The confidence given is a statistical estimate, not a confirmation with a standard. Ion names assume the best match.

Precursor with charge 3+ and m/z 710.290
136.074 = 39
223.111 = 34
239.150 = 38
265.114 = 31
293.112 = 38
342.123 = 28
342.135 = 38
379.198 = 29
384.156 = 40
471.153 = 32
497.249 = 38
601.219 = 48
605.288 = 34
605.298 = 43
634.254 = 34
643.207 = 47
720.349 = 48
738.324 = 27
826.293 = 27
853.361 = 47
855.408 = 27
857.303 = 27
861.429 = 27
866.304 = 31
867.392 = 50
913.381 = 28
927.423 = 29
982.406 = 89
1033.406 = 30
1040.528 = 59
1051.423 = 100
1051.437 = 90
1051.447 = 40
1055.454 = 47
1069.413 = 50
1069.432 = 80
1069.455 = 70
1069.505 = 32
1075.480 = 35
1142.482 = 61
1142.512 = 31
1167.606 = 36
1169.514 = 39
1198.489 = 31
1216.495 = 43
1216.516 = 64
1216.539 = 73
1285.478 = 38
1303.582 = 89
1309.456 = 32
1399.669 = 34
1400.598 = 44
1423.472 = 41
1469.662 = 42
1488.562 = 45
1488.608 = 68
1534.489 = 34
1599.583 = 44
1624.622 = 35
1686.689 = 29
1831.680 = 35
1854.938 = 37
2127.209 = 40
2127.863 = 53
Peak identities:
y7: 826.293
y8: 913.381
b7: 738.324
b8: 867.392
b9: 982.406
b10: 1069.432
b11: 1216.495
b12: 1303.582
b14: 1488.608
y13-H2O: 1488.562
b4-H2O: 379.198
b6-H2O: 605.288
b10-H2O: 1051.423
b11-H2O: 1198.489
b12-H2O: 1285.478
b13-NH3: 1400.598
b15-H2O: 1599.583
b16-H2O: 1686.689
int(PED): 342.135
immonium Y: 136.074
Peptide call: EPLGPEDEDSFSNAESYEN, probable
Modified residues: none | Backbone bonds with an ion: 7 of 18 | Protein: B-lymphocyte antigen CD19 (CD19, P15391) | Position in protein: 445-463 | Organism: Homo sapiens | Measured neutral mass: 2127.848 Da

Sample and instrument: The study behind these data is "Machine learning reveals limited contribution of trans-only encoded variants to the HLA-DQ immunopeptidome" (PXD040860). Sample from Homo sapiens. Experimental condition: run type: fraction series; strain: IHW09031; material: HLA-homozygous B lymphoblastoid cells; medium: RPMI with 15% fetal bovine serum and sodium pyruvate; extract: HLA-DQ-bound peptides (SPVL3 antibody affinity eluate); fraction: RP-HPLC fraction 20. No protease was used to prepare these peptides. Which instrument? TripleTOF 5600.